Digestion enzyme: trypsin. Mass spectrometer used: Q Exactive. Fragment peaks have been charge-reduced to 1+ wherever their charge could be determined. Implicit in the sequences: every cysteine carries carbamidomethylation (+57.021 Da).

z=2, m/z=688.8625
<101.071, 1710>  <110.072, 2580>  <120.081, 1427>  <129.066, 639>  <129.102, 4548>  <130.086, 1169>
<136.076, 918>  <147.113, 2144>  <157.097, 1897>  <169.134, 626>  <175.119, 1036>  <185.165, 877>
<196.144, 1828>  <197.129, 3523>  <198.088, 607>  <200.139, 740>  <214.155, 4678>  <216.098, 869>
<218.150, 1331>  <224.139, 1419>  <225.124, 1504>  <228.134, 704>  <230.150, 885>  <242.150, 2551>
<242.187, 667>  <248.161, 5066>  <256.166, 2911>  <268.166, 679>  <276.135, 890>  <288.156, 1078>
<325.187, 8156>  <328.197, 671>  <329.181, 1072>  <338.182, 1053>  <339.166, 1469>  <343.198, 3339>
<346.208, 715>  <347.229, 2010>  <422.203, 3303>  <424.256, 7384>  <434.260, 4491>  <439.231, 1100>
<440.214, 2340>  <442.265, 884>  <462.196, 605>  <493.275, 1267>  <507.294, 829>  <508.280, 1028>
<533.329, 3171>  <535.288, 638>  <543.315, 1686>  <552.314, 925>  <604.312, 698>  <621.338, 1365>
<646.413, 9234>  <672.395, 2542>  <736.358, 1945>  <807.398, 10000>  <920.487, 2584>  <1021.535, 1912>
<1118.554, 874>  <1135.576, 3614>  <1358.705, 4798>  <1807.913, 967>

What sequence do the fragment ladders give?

The neutral mass of the precursor (m/z 688.8625, 2+) is 1375.710 Da.

The y-ion series, read from the C-terminus, with a start of 19.018 (water plus a proton):
y1 147.113: +128.095 = K
y2 218.150: +71.037 = A
y3 346.208: +128.058 = Q
y4 493.275: +147.067 = F
y5 621.338: +128.063 = Q
y6 736.358: +115.020 = D
y7 807.398: +71.040 = A
y8 920.487: +113.089 = L/I
y9 1021.535: +101.048 = T
y10 1135.576: +114.041 = N
Last y ion to whole peptide (MH+): 241.14 = possibly L/I + Q

Sequence with mass gaps: [gap 241.14]NTLADQFQAK. L stands for leucine or isoleucine, which have the same mass.

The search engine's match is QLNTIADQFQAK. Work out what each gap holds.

241.14 = QL (calculated 241.143)
Peptide mass: 1375.710 Da (calculated).

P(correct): 99%
What each peak is:
101.07 a1+
120.08 Imm-F
129.10 y1-H2O+
130.09 y1-NH3+
147.11 y1+
200.14 y2-H2O+
214.16 a2+
218.15 y2+
224.14 b2-H2O+
225.12 b2-NH3+
242.15 b2+
328.20 a3+
329.18 y3-NH3+
338.18 b3-H2O+
339.17 b3-NH3+
346.21 y3+
439.23 b4-H2O+
440.21 b4-NH3+
442.27 internal LNTI
462.20 internal ADQF
493.28 y4+
552.31 b5-H2O+
604.31 y5-NH3+
621.34 y5+
736.36 y6+
807.40 y7+
920.49 y8+
1021.54 y9+
1118.55 y10-NH3+
1135.58 y10+